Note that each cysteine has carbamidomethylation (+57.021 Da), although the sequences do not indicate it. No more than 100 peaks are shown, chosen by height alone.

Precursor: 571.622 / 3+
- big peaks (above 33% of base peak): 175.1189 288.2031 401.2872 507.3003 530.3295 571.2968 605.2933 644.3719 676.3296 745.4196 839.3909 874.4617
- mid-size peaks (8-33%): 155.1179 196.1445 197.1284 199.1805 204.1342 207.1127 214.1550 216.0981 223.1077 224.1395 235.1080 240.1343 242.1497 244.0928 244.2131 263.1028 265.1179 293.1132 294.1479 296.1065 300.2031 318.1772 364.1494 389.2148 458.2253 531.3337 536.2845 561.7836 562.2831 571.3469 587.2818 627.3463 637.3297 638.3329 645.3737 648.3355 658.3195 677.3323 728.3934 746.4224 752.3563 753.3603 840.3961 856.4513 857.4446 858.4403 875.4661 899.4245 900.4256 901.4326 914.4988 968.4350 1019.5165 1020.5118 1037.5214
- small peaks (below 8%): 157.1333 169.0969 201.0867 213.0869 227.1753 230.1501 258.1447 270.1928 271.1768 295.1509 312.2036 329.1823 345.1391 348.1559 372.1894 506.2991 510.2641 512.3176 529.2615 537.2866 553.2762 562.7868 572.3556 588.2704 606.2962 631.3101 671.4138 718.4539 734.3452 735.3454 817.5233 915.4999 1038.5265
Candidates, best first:
1) KEEAFAYETNEILR	0.99
PTMs: none; Molecular formula: C76H117N19O26; Calculated mass: 1711.8417 Da; Intensity explained: 60%; Bonds covered: 11 of 13; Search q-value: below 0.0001; From protein: TNase-like domain-containing protein (EHI_005150, C4M0A8); Position in protein: 72-85; Species: Entamoeba histolytica; Neutral mass: 1711.844 Da
Assigned peaks:
ion	m/z
y1	175.1189
int IL-CO	199.1805
int EA	201.0867
int AY-CO	207.1127
int TN	216.0981
int IL	227.1753
a2	230.1501
int AY	235.1080
b2-H2O	240.1343
int NE	244.0928
b2	258.1447
int YE-CO	265.1179
y2-H2O	270.1928
y2-NH3	271.1768
y2	288.2031
int YE	293.1132
b5-H2O++	294.1479
int ETN	345.1391
int EAF	348.1559
int AYE	364.1494
y3	401.2872
b4	458.2253
y8-H2O++	510.2641
y4-H2O	512.3176
y4	530.3295
y4 isotope	531.3337
b5-H2O	587.2818
b5-NH3	588.2704
b5	605.2933
b5 isotope	606.2962
y5-NH3	627.3463
y5	644.3719
y5 isotope	645.3737
a6	648.3355
b6-H2O	658.3195
b6	676.3296
b6 isotope	677.3323
y6-NH3	728.3934
y6	745.4196
y6 isotope	746.4224
b7	839.3909
b7 isotope	840.3961
y7-H2O	856.4513
y7	874.4617
y7 isotope	875.4661
b8	968.4350
y8-H2O	1019.5165
y8-H2O isotope	1020.5118
y8	1037.5214
y8 isotope	1038.5265

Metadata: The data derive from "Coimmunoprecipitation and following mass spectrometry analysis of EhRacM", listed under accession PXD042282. The material is from Entamoeba histolytica HM-1:IMSS. DSP crosslinking, anti-HA agarose immunoprecipitation, HA-peptide elution; SP3 cleanup, reduction/alkylation, on-bead trypsin digestion; nanoLC C18 reverse-phase, Orbitrap Fusion Lumos DDA with HCD; Mascot/Scaffold search. Recorded for this sample: strain: HM-1:IMSS; material: trophozoites; genotype: HA-EhRacM overexpression; treatment: DSP crosslinking; medium: BIS medium; extract: anti-HA co-immunoprecipitation eluate. Cleavage enzyme: trypsin. Data were collected on Orbitrap Fusion Lumos.